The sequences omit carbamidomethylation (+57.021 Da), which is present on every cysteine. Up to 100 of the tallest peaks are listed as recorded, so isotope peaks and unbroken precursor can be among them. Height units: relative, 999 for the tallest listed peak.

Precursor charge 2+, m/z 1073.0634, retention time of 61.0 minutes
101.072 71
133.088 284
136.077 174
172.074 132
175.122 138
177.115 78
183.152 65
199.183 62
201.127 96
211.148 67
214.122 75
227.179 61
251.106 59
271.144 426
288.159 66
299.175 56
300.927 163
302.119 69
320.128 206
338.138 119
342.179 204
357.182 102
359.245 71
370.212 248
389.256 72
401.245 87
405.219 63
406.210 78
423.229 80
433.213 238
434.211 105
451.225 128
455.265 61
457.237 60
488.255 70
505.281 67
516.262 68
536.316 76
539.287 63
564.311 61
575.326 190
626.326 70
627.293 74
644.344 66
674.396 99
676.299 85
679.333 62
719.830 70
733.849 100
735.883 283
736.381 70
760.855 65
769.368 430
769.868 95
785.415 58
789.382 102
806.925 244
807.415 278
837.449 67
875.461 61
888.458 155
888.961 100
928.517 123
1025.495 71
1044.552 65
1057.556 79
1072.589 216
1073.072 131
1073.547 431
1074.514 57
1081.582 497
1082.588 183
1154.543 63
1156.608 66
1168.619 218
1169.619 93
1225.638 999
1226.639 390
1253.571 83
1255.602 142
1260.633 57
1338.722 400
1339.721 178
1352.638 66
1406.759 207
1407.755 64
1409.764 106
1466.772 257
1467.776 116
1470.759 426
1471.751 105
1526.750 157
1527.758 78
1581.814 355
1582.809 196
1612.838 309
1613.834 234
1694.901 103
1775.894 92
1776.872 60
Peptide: GNVVYPDMLVEHFGLDALR
Confidence in the match: 99%
Chemical formula: C97H149N25O28S | Monoisotopic mass: 2144.0725 Da | Error: +18.5 ppm | Intensity explained: 18% | Cleavages seen: 9 of 18 | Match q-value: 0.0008 | Species: Carnobacterium divergens
Peak annotations:
b3: 271.144
y14: 1612.838
b4: 370.212
y14^2: 806.925
y14 iso1: 1613.834
imm. Y: 136.077
y15^2: 888.458
y1: 175.122
b2: 172.074
y8: 928.517
y15^2 iso1: 888.961
y15: 1775.894
y9: 1057.556
y3: 359.245
y18^2: 1044.552
Apparently also in the isolation window: VEGMEAHGNSQIVNAIVPLANM[Oxidation]FGYATTLR [z=3] - y3 389.256, b12 1253.571, b13 1352.638, y13 1470.759

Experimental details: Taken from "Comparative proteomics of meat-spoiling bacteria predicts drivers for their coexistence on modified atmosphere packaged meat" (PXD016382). Sample conditions: material: bacterial cells; medium: meat simulation medium; time: exponential growth phase. Proteins were cut into peptides with trypsin. Recorded with HCD fragmentation (instrument: Q Exactive HF-X).